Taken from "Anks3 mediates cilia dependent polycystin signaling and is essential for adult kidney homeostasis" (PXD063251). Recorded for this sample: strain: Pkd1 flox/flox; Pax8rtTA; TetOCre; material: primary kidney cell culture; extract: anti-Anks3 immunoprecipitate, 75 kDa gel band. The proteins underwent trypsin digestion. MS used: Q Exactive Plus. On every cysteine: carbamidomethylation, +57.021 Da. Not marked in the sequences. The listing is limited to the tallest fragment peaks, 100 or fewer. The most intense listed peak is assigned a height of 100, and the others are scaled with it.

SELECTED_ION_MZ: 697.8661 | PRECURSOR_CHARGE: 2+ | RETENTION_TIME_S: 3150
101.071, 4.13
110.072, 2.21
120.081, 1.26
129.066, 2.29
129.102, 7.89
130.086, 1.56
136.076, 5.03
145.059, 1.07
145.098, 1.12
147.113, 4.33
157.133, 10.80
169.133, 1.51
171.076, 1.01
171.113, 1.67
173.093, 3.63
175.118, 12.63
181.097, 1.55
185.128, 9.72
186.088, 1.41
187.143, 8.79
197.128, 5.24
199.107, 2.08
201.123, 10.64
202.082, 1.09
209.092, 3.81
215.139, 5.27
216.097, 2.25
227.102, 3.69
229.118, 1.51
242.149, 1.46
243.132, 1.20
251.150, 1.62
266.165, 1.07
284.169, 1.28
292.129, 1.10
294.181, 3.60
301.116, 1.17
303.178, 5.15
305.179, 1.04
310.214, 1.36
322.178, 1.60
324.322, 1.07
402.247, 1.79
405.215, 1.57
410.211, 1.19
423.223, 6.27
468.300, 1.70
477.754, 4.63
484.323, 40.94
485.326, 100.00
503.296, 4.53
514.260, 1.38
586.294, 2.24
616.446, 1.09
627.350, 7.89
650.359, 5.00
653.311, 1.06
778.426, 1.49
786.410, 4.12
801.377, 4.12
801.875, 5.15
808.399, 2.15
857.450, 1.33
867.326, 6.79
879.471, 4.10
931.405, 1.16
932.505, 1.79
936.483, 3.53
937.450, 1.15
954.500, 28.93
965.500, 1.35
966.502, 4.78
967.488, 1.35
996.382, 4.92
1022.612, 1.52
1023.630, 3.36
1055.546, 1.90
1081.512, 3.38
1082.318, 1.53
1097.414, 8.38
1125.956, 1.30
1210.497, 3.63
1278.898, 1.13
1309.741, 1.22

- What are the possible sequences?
    EPLTPASLSSQHK: 99%

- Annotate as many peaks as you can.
  147.11: y1
284.17: y2
586.29: y5
786.41: y7
857.45: y8
954.50: y9
477.75: y9 2+
1055.55: y10
227.10: b2
129.10: y1-H2O
130.09: y1-NH3
936.48: y9-H2O
209.09: b2-H2O
322.18: b3-H2O
423.22: b4-H2O
965.50: b10-H2O
199.11: a2
101.07: immonium Q
110.07: immonium H

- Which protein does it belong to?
  Protein hinderin (Kiaa1328, Q6NZK5), residues 530 to 542; it is shared, with other genes numbering 1.

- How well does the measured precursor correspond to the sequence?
  m/z calculated: 697.8673. Resulting error: -1.8 ppm.

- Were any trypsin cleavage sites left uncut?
  Missed sites: 0.

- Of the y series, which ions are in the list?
  y1, y2, y5, y7, y8, y9 and y10.